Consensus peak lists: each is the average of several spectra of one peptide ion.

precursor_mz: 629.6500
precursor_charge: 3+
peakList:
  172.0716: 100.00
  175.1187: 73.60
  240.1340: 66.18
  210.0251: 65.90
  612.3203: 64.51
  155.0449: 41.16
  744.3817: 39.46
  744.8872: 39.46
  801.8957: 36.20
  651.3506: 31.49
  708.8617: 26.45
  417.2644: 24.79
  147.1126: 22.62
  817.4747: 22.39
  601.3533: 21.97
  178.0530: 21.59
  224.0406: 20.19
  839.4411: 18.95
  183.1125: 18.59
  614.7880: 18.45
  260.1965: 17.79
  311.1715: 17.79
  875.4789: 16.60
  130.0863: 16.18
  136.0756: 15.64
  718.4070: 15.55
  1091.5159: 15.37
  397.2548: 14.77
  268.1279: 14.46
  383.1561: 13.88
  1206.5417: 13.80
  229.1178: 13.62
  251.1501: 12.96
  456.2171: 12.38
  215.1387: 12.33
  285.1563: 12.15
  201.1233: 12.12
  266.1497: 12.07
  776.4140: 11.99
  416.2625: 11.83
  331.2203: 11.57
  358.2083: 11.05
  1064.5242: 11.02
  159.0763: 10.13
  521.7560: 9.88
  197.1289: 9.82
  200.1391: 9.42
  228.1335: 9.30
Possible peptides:
1) GNLDAN[Deamidated]NYRTGIAEHIK (confidence 95%)
Modifications: deamidation on N6
Calculated mass: 1885.9282 Da
Matched intensity: 39%
Source protein: 5-methyltetrahydropteroyltriglutamate--homocysteine methyltransferase (metE, P25665)
Protein's organism: Escherichia coli
Order taken from the database: G1-N2, N7-E14
Interpreted peaks:
130.0863 y1-17
136.0756 imm. Y
147.1126 y1
155.0449 b2-17
172.0716 b2
260.1965 y2
268.1279 b3-17
285.1563 b3
383.1561 b4-17
397.2548 y3
651.3506 y11(2+)
708.8617 y12(2+)
744.3817 y13(2+)
744.8872 y13(2+)+i
801.8957 y14(2+)

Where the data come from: This sample is of Escherichia coli origin. The fragmentation method was HCD.